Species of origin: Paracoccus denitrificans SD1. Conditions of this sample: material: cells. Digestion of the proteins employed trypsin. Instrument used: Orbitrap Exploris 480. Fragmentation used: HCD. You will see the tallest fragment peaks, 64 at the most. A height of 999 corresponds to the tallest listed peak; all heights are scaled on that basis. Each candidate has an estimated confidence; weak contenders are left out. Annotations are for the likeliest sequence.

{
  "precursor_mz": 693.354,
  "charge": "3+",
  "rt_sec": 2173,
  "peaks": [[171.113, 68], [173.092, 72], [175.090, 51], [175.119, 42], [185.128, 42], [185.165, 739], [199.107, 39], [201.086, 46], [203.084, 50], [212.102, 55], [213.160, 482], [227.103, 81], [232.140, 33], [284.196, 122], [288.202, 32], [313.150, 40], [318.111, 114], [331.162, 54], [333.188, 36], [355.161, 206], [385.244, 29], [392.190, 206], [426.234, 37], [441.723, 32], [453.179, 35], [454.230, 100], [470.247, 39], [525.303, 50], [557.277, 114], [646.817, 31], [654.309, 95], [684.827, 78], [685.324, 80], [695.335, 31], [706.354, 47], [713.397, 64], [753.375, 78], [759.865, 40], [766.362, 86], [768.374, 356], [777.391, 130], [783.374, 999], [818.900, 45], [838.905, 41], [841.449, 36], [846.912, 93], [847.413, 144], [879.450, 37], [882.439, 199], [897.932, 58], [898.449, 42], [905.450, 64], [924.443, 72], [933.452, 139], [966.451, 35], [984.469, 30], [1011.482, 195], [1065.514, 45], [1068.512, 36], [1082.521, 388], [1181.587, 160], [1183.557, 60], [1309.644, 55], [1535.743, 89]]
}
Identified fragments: 175.119: y1, 232.140: y2, 333.188: y3, 470.247: y4, 557.277: y5, 783.374: y7, 392.190: y7^2, 882.439: y8, 441.723: y8^2, 1011.482: y9, 1082.521: y10, 1181.587: y11, 1309.644: y12, 1535.743: y14, 768.374: y14^2, 818.900: y15^2, 847.413: y16^2, 897.932: y17^2, 933.452: y18^2, 213.160: b2, 284.196: b3, 385.244: b4, 646.817: y12-NH3^2, 759.865: y14-NH3^2, 924.443: y18-H2O^2, 525.303: b6-H2O, 879.450: b9-H2O, 185.165: a2, 171.113: VA internal, 173.092: AT internal, 199.107: TP internal, 201.086: AE internal, 227.103: PE internal, 331.162: ATGT internal, 355.161: PEQ internal, 454.230: PEQV internal, 654.309: PEQVAE internal
Best candidate: IVATGTPEQVAEVPESHTGR
Certainty: near certain, 99%
Modified residues: none | Elemental formula: C88H144N26O32 | Explained intensity: 79% | Bonds covered: 16 of 19 | Protein: UvrABC system protein A (uvrA, P29927) | Species: Paracoccus denitrificans | Precursor neutral mass: 2077.040 Da | Residues whose order the peaks leave open: I1-V2, P7-E8, P14-E15